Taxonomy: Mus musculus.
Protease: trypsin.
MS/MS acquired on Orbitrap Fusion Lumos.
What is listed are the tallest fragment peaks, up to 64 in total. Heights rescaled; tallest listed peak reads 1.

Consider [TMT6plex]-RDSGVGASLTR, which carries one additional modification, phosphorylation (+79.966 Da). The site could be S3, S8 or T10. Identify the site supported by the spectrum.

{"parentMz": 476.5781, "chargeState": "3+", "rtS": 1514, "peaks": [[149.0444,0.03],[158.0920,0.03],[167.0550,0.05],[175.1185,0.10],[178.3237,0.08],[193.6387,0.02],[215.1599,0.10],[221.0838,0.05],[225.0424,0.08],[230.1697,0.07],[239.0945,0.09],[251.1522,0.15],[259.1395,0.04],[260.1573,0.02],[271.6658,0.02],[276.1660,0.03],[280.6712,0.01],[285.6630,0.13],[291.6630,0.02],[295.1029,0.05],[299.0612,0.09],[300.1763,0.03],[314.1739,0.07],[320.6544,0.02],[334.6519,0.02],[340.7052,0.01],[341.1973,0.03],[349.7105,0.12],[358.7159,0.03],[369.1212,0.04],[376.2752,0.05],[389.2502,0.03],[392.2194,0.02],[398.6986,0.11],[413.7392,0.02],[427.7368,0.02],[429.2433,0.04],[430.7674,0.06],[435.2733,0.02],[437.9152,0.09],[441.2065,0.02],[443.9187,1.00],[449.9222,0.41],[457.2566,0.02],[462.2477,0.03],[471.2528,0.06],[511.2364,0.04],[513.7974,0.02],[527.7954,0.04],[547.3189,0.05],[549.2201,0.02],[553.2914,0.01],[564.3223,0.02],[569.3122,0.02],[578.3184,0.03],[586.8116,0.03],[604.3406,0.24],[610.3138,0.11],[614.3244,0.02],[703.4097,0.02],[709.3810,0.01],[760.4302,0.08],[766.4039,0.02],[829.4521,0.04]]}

The site turns out to be S3: [TMT6plex]-RDS[Phospho]GVGASLTR. What is seen for y5 at 547.3189, y6 at 604.3406 and y8 at 760.4302 fits S3 and does not fit S8. The observation of y5 at 547.3189, y6 at 604.3406 and y8 at 760.4302 is consistent with S3 and inconsistent with T10.

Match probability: 99%
Ions assigned: {"y1-NH3": 158.09, "y1": 175.12, "b1++": 193.64, "whole tag": 230.17, "b2++": 251.15, "y2-NH3": 259.14, "y2": 276.17, "b3-H3PO4++": 285.66, "b4-H3PO4++": 314.17, "b3++": 334.65, "y3": 389.25, "b6-H3PO4++": 392.22, "b7-H3PO4++": 427.74, "b6++": 441.21, "precursor-H3PO4+++": 443.92, "b8-H3PO4++": 471.25, "b8-H2O++": 511.24, "b9-H3PO4++": 527.80, "y5": 547.32, "b10-H3PO4++": 578.32, "y6": 604.34, "y7": 703.41, "y8": 760.43, "y9-H3PO4": 829.45}